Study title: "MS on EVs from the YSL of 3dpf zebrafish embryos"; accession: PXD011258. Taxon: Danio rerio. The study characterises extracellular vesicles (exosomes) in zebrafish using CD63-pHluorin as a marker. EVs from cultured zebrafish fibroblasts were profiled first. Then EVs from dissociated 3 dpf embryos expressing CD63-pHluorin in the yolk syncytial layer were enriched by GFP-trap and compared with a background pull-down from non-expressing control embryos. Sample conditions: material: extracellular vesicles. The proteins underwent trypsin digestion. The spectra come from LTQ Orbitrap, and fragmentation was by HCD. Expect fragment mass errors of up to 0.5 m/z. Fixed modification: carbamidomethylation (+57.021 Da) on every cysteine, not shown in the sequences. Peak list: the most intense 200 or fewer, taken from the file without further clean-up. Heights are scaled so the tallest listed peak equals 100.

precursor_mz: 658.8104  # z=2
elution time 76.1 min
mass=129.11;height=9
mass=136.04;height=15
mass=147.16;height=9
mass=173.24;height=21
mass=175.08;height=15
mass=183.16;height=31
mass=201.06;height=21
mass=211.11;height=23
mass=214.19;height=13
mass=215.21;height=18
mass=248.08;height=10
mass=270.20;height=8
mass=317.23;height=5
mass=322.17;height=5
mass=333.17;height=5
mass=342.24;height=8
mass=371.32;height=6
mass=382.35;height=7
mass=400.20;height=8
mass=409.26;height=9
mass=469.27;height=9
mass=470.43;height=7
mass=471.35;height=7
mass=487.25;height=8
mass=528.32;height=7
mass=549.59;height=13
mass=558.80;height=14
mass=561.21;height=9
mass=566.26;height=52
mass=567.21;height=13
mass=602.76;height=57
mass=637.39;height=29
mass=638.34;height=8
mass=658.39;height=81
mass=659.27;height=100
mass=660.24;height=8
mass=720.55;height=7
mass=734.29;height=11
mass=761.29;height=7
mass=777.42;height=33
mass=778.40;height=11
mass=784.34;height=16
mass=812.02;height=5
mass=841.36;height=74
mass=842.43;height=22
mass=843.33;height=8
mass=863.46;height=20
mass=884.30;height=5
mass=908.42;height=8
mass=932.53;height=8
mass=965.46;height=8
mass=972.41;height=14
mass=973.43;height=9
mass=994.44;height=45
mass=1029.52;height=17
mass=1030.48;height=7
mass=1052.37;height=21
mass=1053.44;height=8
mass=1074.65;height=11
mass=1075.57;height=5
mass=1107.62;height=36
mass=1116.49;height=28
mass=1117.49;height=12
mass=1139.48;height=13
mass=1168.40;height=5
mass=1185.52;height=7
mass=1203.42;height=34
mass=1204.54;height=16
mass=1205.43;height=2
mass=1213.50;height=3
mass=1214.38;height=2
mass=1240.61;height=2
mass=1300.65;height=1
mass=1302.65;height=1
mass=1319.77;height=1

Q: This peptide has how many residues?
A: Residues: 12.

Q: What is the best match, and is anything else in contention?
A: ISSGMGM[Oxidation]APFFR
Certainty: 99%

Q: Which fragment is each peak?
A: {"175.08": "y1", "322.17": "y2", "469.27": "y3", "566.26": "y4", "637.39": "y5", "784.34": "y6", "841.36": "y7", "972.41": "y8", "1029.52": "y9", "1116.49": "y10", "558.80": "y10(2+)", "1203.42": "y11", "602.76": "y11(2+)", "201.06": "b2", "1185.52": "y11-18", "183.16": "b2-18", "270.20": "b3-18", "317.23": "a4", "567.21": "y4 13C", "638.34": "y5 13C", "842.43": "y7 13C", "973.43": "y8 13C", "1030.48": "y9 13C", "1117.49": "y10 13C", "1204.54": "y11 13C"}

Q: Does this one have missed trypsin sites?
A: Zero.